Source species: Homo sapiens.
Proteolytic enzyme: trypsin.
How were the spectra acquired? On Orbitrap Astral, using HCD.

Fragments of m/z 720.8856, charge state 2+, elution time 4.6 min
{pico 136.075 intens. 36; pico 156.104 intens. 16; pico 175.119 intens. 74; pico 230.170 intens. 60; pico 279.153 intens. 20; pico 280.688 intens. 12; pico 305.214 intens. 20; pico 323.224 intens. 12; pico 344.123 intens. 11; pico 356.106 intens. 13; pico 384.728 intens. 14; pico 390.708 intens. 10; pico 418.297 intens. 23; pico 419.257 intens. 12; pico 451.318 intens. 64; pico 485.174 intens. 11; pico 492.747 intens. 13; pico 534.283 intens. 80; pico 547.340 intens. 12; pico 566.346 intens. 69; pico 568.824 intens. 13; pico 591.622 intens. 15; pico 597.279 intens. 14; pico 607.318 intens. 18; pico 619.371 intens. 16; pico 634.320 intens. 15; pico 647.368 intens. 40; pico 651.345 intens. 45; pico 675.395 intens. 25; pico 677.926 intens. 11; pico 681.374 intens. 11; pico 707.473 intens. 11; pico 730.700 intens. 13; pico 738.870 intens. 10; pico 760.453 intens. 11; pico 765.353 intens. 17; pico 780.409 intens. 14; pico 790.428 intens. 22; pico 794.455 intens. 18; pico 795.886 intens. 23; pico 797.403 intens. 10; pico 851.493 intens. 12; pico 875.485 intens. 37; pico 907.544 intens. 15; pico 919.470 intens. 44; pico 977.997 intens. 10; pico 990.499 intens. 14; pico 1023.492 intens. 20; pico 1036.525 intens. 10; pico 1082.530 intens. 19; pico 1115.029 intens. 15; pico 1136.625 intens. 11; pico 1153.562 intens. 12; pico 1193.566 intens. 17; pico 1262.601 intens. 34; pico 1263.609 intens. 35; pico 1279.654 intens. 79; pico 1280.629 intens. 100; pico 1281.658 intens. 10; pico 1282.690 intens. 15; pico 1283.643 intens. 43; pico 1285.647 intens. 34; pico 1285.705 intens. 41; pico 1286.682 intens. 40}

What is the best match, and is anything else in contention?
(+304.21)-LEQDEYALR 99%

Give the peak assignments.
immonium Y = 136.075, y1 = 175.119, tag ion = 305.214, b1 = 418.297, b2 = 547.340, y5-NH3 = 634.320, y5 = 651.345, b3 = 675.395, b4 = 790.428, b5 = 919.470, b6 = 1082.530, b7 = 1153.562

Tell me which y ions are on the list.
y1 and y5.

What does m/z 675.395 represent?
The peak at m/z 675.395 comes from b3, that is, the first 3 residues (LEQ), charge 1+.

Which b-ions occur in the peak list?
b1, b2, b3, b4, b5, b6 and b7.

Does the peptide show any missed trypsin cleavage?
The peptide contains none.